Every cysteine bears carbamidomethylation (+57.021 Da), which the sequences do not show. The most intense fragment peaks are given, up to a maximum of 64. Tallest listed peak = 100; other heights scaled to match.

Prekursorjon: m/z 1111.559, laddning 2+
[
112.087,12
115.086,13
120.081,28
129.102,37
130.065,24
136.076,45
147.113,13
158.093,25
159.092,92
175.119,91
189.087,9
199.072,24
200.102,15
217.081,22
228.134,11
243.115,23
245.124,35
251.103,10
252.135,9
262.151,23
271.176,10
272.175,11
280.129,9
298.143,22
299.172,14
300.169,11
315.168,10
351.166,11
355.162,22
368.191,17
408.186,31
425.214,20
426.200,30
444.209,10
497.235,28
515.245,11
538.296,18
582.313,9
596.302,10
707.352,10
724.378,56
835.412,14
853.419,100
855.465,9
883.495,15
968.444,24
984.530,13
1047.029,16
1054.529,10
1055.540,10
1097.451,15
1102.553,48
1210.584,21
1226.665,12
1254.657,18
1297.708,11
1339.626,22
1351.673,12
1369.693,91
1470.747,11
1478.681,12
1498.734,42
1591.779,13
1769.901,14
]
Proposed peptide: ESVGAAVLREIEDEWLYSR
How sure: firm, 99%
PTMs: none; Chemical formula: C98H152N26O33; Theoretical neutral mass: 2221.1015 Da; Neutral mass: 2221.103 Da
Identified fragments:
| m/z | ion |
|---|---|
| 853.419 | y6 |
| 159.092 | W immonium |
| 175.119 | y1 |
| 1369.693 | b13 |
| 724.378 | y5 |
| 1102.553 | precursor-H2O++ |
| 136.076 | Y immonium |
| 1498.734 | b14 |
| 245.124 | y2-NH3 |
| 408.186 | y3-NH3 |
| 426.200 | b5-H2O |
| 497.235 | b6-H2O |
| 158.093 | y1-NH3 |
| 968.444 | y7 |
| 199.072 | b2-H2O |
| 262.151 | y2 |
| 1339.626 | y10 |
| 355.162 | b4-H2O |
| 217.081 | b2 |
| 298.143 | b3-H2O |
| 1210.584 | y9 |
| 425.214 | y3 |
| 1254.657 | b12 |
| 538.296 | y4 |
| 1047.029 | y18++ |
| 200.102 | internal GAA |
| 883.495 | b9 |
| 299.172 | internal VGAA |
| 835.412 | y6-H2O |
| 1591.779 | y12-NH3 |
| 1351.673 | b13-H2O |
| 112.087 | R-NH3 immonium |
| 1226.665 | a12 |
| 1478.681 | y11-NH3 |
| 1470.747 | a14 |
| 515.245 | b6 |
| 228.134 | internal VGA |
| 300.169 | internal WL |
| 272.175 | internal WL-CO |
| 444.209 | b5 |
| 251.103 | internal YS |
| 315.168 | internal SVGA |
| 707.352 | y5-NH3 |
| 596.302 | b7-H2O |
| 189.087 | a2 |

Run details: Conditions of this sample: run type: standard. The experiment used HCD for fragmentation. These are synthetic peptides, not a digest.